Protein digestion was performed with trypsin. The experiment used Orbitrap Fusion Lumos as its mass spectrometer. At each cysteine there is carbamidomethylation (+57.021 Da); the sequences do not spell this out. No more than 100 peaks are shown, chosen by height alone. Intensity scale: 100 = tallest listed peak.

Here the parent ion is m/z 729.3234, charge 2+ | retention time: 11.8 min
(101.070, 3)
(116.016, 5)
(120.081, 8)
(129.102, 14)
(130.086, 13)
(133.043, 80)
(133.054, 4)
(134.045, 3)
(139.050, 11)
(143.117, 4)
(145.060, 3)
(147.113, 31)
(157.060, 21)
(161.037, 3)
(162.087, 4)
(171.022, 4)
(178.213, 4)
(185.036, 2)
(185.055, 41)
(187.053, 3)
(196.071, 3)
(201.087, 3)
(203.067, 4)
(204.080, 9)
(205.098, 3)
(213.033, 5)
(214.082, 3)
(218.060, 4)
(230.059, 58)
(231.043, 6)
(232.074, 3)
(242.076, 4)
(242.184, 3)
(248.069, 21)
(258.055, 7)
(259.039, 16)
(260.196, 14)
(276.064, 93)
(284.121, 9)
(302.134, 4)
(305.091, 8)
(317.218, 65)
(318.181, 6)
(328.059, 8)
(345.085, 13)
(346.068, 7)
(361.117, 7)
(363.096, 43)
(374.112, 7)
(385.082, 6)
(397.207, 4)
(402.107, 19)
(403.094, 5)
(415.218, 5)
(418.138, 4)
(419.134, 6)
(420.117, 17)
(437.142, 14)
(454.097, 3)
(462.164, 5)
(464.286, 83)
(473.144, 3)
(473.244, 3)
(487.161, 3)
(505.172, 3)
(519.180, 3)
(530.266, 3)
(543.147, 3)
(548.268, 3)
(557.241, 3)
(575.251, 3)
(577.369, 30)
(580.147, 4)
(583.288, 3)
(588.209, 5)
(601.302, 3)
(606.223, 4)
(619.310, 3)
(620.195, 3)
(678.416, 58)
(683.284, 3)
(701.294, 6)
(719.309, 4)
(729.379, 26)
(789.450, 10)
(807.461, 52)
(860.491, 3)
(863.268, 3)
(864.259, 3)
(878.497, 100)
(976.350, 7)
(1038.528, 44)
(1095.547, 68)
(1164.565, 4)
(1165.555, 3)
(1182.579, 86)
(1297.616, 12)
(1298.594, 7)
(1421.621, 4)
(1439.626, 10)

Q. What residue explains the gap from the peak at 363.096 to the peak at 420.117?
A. For a gap of 57.021, the match is glycine (G), with residue mass 57.021.

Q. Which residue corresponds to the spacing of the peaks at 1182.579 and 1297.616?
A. The separation is 115.037, consistent with aspartate (D) at residue mass 115.027.

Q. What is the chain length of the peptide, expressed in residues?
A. The peptide has 13 residues.

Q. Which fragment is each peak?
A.
- y8, 878.497
- b2, 276.064
- y11, 1182.579
- y4, 464.286
- a1, 133.043
- y10, 1095.547
- y3, 317.218
- y6, 678.416
- y7, 807.461
- y9, 1038.528
- b3, 363.096
- internal DS-H2O, 185.055
- y1, 147.113
- y5, 577.369
- a2, 248.069
- b4-H2O, 402.107
- b4, 420.117
- y1-H2O, 129.102
- y2, 260.196
- b3-H2O, 345.085
- y1-NH3, 130.086
- y12, 1297.616
- y7-H2O, 789.450
- internal CA-CO, 204.080
- internal AET-H2O, 284.121
- imm F, 120.081
- internal SGC, 305.091
- b2-H2O, 258.055
- internal CAE, 361.117
- b9-H2O, 976.350
- internal LFG, 318.181
- internal AETL, 415.218
- internal CAET, 462.164
- internal DS, 203.067
- internal GC, 218.060
- internal AET, 302.134
- y11-H2O, 1164.565
- b5, 580.147
- internal GCAE, 418.138
- internal CA, 232.074
- b8-H2O, 863.268
- internal SG, 145.060
- internal FG, 205.098
- internal AE, 201.087
- y8-H2O, 860.491
- a1 isotope, 134.045
- y2-H2O, 242.184

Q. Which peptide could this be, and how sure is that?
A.
1. CDSGCAETLFGLK	99%

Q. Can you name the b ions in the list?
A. b2, b3, b4 and b5.

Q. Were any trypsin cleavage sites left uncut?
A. None.

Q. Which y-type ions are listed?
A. y1, y2, y3, y4, y5, y6, y7, y8, y9, y10, y11 and y12.